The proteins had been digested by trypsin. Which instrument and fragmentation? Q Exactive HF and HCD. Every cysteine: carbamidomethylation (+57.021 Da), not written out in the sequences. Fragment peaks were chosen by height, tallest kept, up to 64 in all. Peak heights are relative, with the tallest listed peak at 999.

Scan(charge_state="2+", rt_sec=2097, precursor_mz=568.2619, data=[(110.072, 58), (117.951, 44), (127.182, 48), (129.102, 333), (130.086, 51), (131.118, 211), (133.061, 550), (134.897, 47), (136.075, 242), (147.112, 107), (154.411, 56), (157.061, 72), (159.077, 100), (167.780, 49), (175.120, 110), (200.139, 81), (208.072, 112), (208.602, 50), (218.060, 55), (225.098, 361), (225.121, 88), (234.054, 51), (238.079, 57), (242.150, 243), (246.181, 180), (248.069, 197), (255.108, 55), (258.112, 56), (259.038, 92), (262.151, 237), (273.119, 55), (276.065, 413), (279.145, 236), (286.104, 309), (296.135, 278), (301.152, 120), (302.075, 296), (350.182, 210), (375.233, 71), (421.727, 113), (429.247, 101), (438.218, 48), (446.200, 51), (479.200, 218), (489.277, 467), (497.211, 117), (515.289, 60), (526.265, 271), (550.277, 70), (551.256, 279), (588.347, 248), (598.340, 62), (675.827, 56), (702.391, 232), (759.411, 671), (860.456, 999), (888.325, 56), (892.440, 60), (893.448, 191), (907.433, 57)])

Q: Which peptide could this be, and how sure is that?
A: DCTGNVNLSR, confident

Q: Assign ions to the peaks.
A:
175.120  y1
262.151  y2
375.233  y3
489.277  y4
588.347  y5
702.391  y6
759.411  y7
860.456  y8
276.065  b2
421.727  y8-H2O++
248.069  a2
255.108  TGN-H2O internal
273.119  TGN internal

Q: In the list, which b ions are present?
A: b2.